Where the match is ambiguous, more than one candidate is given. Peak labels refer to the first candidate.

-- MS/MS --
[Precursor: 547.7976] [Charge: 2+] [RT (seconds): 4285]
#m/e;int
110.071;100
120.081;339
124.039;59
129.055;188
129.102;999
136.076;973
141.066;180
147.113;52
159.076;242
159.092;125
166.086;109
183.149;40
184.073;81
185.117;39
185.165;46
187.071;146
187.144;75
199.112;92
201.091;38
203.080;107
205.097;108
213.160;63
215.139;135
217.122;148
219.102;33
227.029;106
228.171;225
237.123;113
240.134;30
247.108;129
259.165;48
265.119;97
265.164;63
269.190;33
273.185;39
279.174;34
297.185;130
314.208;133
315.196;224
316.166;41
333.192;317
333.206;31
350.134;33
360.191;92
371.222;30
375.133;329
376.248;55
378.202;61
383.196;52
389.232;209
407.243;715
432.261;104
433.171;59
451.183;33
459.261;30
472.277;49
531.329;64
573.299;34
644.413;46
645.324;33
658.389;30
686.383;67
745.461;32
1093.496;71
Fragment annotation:
  205.097 y1 +W
  333.192 y2 +K
  432.261 y3 +V
  531.329 y4 +V
  644.413 y5 +L
  745.461 y6 +T
  187.071 b2 +GE
  350.134 b3 +Y
  451.183 b4 +T
  316.166 y2-17
  433.171 b4-18
  645.324 b6-18
  159.076 a2
  314.208 TLV internal
  360.191 YTL-18 internal
  378.202 YTL internal
  136.076 Y immonium
  159.092 W immonium
Putative IDs:
1. GEYTLVVKW [99%]
Mods: none | Calculated monoisotopic mass: 1093.5808 Da | Mass error: -0.1 ppm | Explained intensity: 31% | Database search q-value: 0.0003 | Source protein: Filamin-A (FLNA, P21333) | Protein positions: 2624-2632 | Order not shown by the fragments: G1-E2

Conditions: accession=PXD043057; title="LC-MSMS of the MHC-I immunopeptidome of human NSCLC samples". Sample source (organism): Homo sapiens. Sample conditions: material: lung tumor tissue; clinical group: non-small cell lung carcinoma; extract: MHC class I immunoprecipitation (W6/32), eluted peptides. No protease step here; the peptides were measured undigested. Acquisition was done on orbitrap.